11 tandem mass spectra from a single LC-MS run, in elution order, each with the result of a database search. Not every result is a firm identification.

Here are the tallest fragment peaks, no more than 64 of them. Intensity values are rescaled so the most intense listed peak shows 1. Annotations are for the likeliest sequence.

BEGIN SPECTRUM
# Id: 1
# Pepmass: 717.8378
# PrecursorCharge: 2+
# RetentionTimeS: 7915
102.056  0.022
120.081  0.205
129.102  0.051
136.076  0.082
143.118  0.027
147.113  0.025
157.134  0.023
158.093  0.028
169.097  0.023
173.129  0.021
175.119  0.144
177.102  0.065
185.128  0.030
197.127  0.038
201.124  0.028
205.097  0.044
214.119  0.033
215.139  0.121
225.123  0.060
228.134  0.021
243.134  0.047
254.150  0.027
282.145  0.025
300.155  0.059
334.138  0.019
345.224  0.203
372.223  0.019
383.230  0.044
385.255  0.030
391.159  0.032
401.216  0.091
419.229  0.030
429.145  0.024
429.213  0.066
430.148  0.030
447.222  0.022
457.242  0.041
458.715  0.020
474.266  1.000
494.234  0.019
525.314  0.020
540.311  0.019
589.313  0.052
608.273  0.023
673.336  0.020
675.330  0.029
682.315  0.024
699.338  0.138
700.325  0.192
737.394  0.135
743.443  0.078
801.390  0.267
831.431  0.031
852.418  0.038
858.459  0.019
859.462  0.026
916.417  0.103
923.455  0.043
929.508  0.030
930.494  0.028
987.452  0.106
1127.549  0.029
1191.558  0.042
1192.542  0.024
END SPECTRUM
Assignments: 175.119 (y1 +R) | 385.255 (y3 +PL) | 589.313 (y5 +GM(ox)) | 801.390 (y7 +PD) | 916.417 (y8 +D) | 458.715 (y8²⁺) | 987.452 (y9 +A) | 494.234 (y9²⁺) | 243.134 (b2 +EL) | 300.155 (b3 +G) | 447.222 (b4 +F) | 158.093 (y1-NH3) | 525.314 (y5-CH4SO) | 737.394 (y7-CH4SO) | 852.418 (y8-CH4SO) | 923.455 (y9-CH4SO) | 1127.549 (y11-CH4SO) | 225.123 (b2-H2O) | 282.145 (b3-H2O) | 429.213 (b4-H2O) | 102.056 (a1) | 215.139 (a2) | 419.229 (a4) | 334.138 (internal FAD) | 391.159 (internal GFAD) | 120.081 (immonium F)
Proposed peptide: ELGFADPDGM(ox)PLR with an M+1 precursor, probability 99%
Bond coverage: 8 of 12 | Residues the ladder does not order: E1-L2, P7-D8, G9-M10, P11-L12

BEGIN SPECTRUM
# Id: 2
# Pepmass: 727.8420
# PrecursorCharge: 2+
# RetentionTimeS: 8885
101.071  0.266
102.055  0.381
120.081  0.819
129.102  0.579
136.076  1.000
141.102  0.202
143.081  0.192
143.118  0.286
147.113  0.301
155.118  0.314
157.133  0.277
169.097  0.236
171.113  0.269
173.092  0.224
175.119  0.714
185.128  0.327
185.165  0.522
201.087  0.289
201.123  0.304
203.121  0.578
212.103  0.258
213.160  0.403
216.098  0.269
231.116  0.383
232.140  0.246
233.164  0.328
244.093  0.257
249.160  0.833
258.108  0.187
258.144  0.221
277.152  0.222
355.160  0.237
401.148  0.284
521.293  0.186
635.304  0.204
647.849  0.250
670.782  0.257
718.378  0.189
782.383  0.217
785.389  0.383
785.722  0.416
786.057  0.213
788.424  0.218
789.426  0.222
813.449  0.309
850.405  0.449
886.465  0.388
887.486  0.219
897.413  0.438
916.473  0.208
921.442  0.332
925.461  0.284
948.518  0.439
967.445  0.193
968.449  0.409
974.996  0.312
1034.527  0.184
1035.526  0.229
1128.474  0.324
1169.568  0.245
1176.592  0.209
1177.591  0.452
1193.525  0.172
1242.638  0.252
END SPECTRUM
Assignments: 175.119 (y1 +R) | 232.140 (y2 +G) | 850.405 (y8) | 921.442 (y9 +A) | 1034.527 (y10 +L) | 201.087 (b2 +EA) | 355.160 (b4-CH4SO) | 401.148 (b4-H2O) | 102.055 (a1) | 173.092 (a2) | 120.081 (immonium F) | 1035.526 (y10 13C)
Proposed peptide: EAAM(ox)LAGLDFADGR with an M+2 precursor, probability 70%

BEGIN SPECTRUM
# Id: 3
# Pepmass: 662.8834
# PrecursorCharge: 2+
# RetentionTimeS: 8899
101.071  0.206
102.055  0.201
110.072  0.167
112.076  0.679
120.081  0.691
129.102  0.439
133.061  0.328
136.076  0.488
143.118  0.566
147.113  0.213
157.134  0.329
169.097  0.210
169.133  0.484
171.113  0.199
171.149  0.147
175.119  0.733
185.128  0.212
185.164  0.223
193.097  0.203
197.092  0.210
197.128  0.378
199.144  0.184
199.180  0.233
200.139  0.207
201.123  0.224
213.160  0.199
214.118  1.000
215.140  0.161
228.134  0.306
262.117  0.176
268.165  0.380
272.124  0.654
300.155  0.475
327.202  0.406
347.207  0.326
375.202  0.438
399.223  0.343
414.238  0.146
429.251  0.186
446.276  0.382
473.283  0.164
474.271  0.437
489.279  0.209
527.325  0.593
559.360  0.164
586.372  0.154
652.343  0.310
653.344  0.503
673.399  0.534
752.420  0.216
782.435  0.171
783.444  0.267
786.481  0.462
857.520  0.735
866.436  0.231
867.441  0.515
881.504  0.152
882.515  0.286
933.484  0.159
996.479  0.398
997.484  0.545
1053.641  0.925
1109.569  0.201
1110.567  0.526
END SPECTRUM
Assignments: 175.119 (y1 +R) | 473.283 (y4 +VQA) | 586.372 (y5 +I) | 673.399 (y6 +S) | 786.481 (y7 +L) | 857.520 (y8 +A) | 1053.641 (y10 +PV) | 527.325 (y10²⁺) | 272.124 (b2 +DK(fo)) | 268.165 (internal PVA) | 101.071 (immonium Q)
Proposed peptide: DK(fo)PVALSIVQAR, probability 80%; or (fo)-DKPVALSIVQAR, probability 10%
The doubt is over which residue is modified.

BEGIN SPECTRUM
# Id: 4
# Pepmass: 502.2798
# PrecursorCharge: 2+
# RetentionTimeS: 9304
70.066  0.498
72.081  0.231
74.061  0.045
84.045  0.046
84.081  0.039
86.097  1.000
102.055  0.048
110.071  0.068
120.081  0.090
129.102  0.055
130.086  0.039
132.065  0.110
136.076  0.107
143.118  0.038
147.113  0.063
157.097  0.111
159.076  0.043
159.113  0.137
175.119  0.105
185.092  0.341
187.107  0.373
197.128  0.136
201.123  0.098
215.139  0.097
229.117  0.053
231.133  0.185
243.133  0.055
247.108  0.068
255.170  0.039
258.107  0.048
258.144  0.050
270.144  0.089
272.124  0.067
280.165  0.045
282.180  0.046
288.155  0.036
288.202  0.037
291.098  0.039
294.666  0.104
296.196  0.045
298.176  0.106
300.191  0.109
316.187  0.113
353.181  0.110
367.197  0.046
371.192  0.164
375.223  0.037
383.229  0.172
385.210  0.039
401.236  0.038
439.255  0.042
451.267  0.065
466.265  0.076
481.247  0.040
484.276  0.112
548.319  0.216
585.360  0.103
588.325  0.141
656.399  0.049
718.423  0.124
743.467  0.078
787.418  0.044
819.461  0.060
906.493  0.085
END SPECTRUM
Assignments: 147.113 (y1 +K) | 375.223 (y3 +VE) | 585.360 (y5 +PI) | 656.399 (y6 +A) | 819.461 (y7 +Y) | 906.493 (y8 +S) | 185.092 (b2 +PS) | 129.102 (y1-H2O) | 130.086 (y1-NH3) | 258.144 (y2-H2O) | 157.097 (a2) | 282.180 (internal API) | 439.255 (internal PIVE) | 70.066 (immonium P) | 72.081 (immonium V) | 84.045 (immonium E-H2O) | 84.081 (immonium K-NH3) | 86.097 (immonium L/I) | 102.055 (immonium E) | 136.076 (immonium Y)
Proposed peptide: PSYAPIVEK, probability 80%

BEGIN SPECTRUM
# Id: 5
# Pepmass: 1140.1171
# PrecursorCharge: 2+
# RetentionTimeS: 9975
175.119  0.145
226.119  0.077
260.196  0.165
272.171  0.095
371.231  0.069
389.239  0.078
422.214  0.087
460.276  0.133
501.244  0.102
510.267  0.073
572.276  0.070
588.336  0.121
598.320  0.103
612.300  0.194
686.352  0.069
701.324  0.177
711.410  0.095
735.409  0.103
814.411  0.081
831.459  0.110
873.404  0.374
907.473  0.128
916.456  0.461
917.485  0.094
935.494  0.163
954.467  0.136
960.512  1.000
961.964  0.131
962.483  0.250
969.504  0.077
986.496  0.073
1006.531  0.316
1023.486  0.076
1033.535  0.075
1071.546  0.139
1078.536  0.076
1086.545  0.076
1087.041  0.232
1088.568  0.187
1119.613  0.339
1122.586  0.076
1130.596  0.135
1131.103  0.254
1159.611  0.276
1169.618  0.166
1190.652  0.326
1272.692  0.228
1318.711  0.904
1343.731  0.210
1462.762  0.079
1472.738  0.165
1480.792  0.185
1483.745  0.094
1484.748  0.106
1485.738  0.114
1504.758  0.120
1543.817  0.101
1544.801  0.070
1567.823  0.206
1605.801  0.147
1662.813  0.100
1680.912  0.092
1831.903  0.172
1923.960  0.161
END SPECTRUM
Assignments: 260.196 (y2 +LK) | 389.239 (y3 +E) | 460.276 (y4 +A) | 588.336 (y5 +Q) | 735.409 (y6 +F) | 960.512 (y8 +PQ) | 1088.568 (y9 +Q) | 1159.611 (y10 +A) | 1272.692 (y11 +L) | 1343.731 (y12 +A) | 1480.792 (y13 +H) | 1567.823 (y14 +S) | 1680.912 (y15 +L) | 1033.535 (y18²⁺ +EQQ) | 598.320 (b5) | 935.494 (b8 +LSH) | 1006.531 (b9 +A) | 1119.613 (b10 +L) | 1190.652 (b11 +A) | 1318.711 (b12 +Q) | 1543.817 (b14 +PQ) | 371.231 (y3-H2O) | 1071.546 (y9-NH3) | 917.485 (b8-H2O) | 1131.103 (prec-NH3²⁺) | 226.119 (internal QP) | 501.244 (internal QPQF) | 701.324 (internal PQFQAE)
Proposed peptide: VLEQQLSHALAQPQFQAELK with an M+1 precursor, probability 99%
Bond coverage: 14 of 19 | Residues the ladder does not order: V1-L2, E3-Q5, P13-Q14, L19-K20

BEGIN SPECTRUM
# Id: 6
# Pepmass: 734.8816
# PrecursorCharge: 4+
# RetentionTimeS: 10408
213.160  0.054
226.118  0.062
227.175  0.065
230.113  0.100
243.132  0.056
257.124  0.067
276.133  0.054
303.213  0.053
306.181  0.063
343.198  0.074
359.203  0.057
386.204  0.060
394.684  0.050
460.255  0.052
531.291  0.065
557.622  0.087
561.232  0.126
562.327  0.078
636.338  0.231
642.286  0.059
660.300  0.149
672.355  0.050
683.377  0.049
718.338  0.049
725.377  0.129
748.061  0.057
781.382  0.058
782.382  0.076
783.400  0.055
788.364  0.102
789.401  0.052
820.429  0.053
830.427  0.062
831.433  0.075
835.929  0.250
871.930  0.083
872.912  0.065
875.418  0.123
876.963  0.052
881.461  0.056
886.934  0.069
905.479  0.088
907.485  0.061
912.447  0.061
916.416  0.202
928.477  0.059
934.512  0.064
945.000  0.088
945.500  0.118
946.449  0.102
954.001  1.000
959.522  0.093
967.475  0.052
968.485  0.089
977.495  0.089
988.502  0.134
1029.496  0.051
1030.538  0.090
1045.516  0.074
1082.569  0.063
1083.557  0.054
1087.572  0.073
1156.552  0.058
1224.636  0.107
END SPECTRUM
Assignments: 359.203 (y3 +PSR) | 531.291 (y5 +TA) | 875.418 (y8 +SQE) | 988.502 (y9 +I) | 1087.572 (y10 +V) | 1224.636 (y11 +H) | 876.963 (y17²⁺) | 905.479 (y18²⁺ +G) | 954.001 (y19²⁺ +P) | 636.338 (y19³⁺) | 561.232 (b5) | 660.300 (b6 +V) | 788.364 (b7 +Q) | 916.416 (b8 +Q) | 1029.496 (b9 +I) | 945.000 (y19-H2O²⁺) | 642.286 (b6-H2O) | 213.160 (internal LV) | 243.132 (internal EL) | 257.124 (internal QQ) | 945.500 (y19-H2O²⁺ 13C)
Proposed peptide: SAC(cam)ELVQQIPGGTLTGVHVISQETAPSR with an M+1 precursor, probability 90%
Bond coverage: 13 of 27 | Residues the ladder does not order: S1-L5, G12-V17, S21-E23, T24-A25, P26-R28

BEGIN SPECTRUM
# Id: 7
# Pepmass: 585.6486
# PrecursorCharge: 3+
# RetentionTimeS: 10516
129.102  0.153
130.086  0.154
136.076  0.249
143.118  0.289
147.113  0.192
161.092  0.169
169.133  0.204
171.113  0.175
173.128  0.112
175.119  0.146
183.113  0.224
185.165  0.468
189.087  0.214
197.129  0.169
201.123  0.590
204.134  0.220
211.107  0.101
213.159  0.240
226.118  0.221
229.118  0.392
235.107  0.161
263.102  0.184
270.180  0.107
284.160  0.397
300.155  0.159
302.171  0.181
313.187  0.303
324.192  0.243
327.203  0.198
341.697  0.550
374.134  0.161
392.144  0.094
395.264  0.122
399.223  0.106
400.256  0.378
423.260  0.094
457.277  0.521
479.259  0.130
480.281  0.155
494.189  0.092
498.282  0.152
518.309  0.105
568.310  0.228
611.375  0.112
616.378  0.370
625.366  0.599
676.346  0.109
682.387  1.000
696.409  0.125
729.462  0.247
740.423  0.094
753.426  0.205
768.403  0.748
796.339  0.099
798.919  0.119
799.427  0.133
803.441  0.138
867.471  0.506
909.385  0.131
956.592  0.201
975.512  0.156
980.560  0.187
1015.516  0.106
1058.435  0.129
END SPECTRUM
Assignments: none made
Proposed peptide: not identified

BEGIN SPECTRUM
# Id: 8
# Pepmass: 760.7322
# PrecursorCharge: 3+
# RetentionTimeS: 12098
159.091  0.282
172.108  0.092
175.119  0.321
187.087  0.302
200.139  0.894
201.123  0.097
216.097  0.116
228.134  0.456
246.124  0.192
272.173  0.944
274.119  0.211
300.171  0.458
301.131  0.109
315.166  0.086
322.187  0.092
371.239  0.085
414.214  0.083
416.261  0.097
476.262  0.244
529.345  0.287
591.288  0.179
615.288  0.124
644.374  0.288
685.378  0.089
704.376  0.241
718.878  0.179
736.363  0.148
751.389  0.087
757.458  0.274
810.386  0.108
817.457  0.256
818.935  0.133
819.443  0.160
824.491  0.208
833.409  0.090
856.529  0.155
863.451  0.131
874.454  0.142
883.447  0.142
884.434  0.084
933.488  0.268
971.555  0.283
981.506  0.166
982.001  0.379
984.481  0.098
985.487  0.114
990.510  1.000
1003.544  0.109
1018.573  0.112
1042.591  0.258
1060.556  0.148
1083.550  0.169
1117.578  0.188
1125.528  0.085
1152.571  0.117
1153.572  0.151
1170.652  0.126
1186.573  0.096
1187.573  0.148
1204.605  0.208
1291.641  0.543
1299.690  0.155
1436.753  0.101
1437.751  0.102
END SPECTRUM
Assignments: 175.119 (y1 +R) | 416.261 (y3 +LQ) | 529.345 (y4 +L) | 644.374 (y5 +D) | 757.458 (y6 +L) | 856.529 (y7 +V) | 971.555 (y8 +D) | 1042.591 (y9 +A) | 1170.652 (y10 +Q) | 1299.690 (y11 +E) | 1436.753 (y12 +H) | 718.878 (y12²⁺) | 818.935 (y14²⁺ +SL) | 933.488 (y16²⁺ +TQ) | 990.510 (y17²⁺ +N) | 1083.550 (y18²⁺ +W) | 300.171 (b2 +LW) | 414.214 (b3 +N) | 874.454 (y15-NH3²⁺) | 981.506 (y17-H2O²⁺) | 982.001 (y17-NH3²⁺) | 272.173 (a2) | 201.123 (internal SL) | 216.097 (internal NT) | 301.131 (internal WN) | 159.091 (immonium W) | 819.443 (y14²⁺ 13C) | 1437.751 (y12 13C)
Proposed peptide: LWNTQSLHEQADVLDLLQR with an M+1 precursor, probability 99%
Bond coverage: 15 of 18 | Residues the ladder does not order: T4-Q5, S6-L7, L17-Q18

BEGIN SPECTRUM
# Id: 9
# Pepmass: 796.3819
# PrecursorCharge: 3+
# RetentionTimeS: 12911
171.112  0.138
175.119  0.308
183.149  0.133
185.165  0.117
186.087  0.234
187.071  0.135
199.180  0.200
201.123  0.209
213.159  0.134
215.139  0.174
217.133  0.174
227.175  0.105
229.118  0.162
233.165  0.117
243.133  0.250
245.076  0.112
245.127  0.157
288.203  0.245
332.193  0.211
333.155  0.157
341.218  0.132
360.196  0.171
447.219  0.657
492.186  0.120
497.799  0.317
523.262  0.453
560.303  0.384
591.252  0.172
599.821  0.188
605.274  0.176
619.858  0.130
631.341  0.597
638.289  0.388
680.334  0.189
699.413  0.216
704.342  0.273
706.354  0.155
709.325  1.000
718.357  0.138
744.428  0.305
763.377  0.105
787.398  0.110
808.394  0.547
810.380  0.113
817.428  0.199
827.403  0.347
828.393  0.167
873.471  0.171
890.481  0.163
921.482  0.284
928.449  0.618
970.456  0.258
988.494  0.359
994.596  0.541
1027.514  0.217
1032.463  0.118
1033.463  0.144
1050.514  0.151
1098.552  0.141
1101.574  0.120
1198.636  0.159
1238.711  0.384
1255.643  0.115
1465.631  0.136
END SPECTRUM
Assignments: 175.119 (y1 +R) | 360.196 (y3 +GQ) | 523.262 (y4 +Y) | 638.289 (y5 +D) | 709.325 (y6 +A) | 808.394 (y7 +V) | 921.482 (y8 +L) | 1050.514 (y9 +E) | 1033.463 (y18-NH3²⁺) | 718.357 (b7-H2O) | 817.428 (b8-H2O)
Proposed peptide: GVFPTSFVEENEELVADYGQR with an M+1 precursor, probability 90%
Bond coverage: 8 of 20 | Residues the ladder does not order: G1-E12, G19-Q20

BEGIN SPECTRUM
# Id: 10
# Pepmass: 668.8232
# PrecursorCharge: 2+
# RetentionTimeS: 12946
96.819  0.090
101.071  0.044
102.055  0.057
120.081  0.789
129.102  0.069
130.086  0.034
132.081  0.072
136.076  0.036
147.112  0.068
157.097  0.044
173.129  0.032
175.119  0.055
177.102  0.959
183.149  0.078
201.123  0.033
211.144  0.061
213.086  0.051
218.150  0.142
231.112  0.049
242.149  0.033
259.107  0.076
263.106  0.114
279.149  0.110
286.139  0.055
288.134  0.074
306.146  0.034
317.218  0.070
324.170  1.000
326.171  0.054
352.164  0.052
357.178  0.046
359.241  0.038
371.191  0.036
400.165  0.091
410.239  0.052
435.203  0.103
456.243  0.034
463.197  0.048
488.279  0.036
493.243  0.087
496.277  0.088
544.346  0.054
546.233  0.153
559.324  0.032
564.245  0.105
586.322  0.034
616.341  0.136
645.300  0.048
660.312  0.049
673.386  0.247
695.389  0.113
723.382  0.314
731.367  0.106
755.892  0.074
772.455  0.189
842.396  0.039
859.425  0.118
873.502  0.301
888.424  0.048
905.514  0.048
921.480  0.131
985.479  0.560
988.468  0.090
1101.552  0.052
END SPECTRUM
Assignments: 263.106 (y2 +PM(ox)) | 400.165 (y3 +H) | 660.312 (y5 +LF) | 888.424 (y7 +DL) | 985.479 (y8 +P) | 493.243 (y8²⁺) | 352.164 (b2 +(cam)-FF) | 564.245 (b4 +PD) | 102.055 (y1-CH4SO) | 921.480 (y8-CH4SO) | 546.233 (b4-H2O) | 177.102 (a1) | 324.170 (a2) | 213.086 (internal PD) | 326.171 (internal PDL) | 586.322 (internal PDLLF) | 723.382 (internal PDLLFH) | 120.081 (immonium F)
Proposed peptide: (cam)-FFPDLLFHPM(ox), probability 40%; or (cam)-FFPDLLFHP(ox)M, probability 20%
The doubt is over which residue is modified.

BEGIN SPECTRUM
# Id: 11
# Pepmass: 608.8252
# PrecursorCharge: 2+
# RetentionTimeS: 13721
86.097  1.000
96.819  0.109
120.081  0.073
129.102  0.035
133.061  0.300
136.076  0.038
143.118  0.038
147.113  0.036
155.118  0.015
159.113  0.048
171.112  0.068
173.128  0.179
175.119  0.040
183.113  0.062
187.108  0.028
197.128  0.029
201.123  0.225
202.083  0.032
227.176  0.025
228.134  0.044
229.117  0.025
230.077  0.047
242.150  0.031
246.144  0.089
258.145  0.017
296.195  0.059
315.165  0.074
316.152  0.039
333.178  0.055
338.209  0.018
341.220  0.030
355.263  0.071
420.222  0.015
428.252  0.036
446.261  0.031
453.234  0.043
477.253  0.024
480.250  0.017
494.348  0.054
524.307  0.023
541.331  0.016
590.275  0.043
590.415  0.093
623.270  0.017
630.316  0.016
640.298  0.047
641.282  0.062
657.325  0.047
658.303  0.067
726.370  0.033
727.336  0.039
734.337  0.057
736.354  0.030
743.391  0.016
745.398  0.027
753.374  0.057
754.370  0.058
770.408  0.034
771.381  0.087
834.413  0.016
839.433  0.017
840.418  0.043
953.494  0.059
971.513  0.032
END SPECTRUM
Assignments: 133.061 (y2 +GG) | 246.144 (y3 +L) | 333.178 (y4 +S) | 446.261 (y5 +L) | 230.077 (b2 +DN) | 658.303 (b6) | 771.381 (b7 +L) | 971.513 (b9 +LS) | 228.134 (y3-H2O) | 428.252 (y5-H2O) | 541.331 (y6-H2O) | 640.298 (b6-H2O) | 641.282 (b6-NH3) | 753.374 (b7-H2O) | 754.370 (b7-NH3) | 953.494 (b9-H2O) | 202.083 (a2) | 315.165 (a3) | 743.391 (a7) | 143.118 (internal LG-CO) | 171.112 (internal LG) | 173.128 (internal LS-CO) | 183.113 (internal LS-H2O) | 201.123 (internal LS) | 227.176 (internal LL) | 229.117 (internal N(deam)L) | 258.145 (internal SLG) | 316.152 (internal LSN(deam)) | 86.097 (immonium L/I)
Proposed peptide: DNLSN(deam)LLLSLGG, probability 80%; or DN(deam)LSNLLLSLGG, probability 10%
The doubt is over which residue is modified.

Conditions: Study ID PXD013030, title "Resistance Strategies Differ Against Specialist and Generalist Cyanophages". Conditions of this sample: organism: Synechococcus; treatment: cyanophage infection. Proteins were cut into peptides with trypsin. How were the spectra acquired? On Q Exactive, using HCD.